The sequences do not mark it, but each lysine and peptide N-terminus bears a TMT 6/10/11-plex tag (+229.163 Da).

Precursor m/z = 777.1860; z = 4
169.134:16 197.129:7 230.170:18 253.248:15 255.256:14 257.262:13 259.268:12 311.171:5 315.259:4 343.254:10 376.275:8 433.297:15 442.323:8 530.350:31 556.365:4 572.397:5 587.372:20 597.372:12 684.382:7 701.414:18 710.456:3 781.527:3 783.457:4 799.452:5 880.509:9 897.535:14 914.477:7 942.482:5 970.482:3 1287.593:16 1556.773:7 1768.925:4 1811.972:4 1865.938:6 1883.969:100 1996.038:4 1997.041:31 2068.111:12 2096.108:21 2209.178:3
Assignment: LVNQDDEEDLRLVDLVIPVNGPGK, probability 0.99
Modified residues: only the fixed ones
Calculated monoisotopic mass: 3104.7123 Da
Precursor mass error: +0.8 ppm
Matched intensity: 83%
Bonds covered: 17 of 23
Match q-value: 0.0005
Cleavage: one end was not made by the enzyme
Peak annotations:
169.134 16 int PV-CO
197.129 7 int PV
230.170 18 intact tag
253.248 15 ?
255.256 14 ?
257.262 13 ?
259.268 12 ?
311.171 5 int PVN
315.259 4 a1
343.254 10 b1
376.275 8 y1
433.297 15 y2
442.323 8 b2
530.350 31 y3
556.365 4 b3
572.397 5 ?
587.372 20 y4
597.372 12 ?
684.382 7 y5-NH3
701.414 18 y5
710.456 3 ?
781.527 3 ?
783.457 4 y6-NH3
799.452 5 b5
880.509 9 y7-NH3
897.535 14 y7
914.477 7 b6
942.482 5 b14++
970.482 3 ?
1287.593 16 b9
1556.773 7 b11
1768.925 4 b13
1811.972 4 ?
1865.938 6 b14-H2O
1883.969 100 b14
1996.038 4 ?
1997.041 31 b15
2068.111 12 a16
2096.108 21 b16
2209.178 3 b17

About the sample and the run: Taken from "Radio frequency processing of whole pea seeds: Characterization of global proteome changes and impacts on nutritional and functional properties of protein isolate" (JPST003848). The specimen is from Lathyrus oleraceus subsp. oleraceus. Conditions of this sample: material: seed protein isolate. Proteolysis was carried out with trypsin. Acquisition was done on Q Exactive.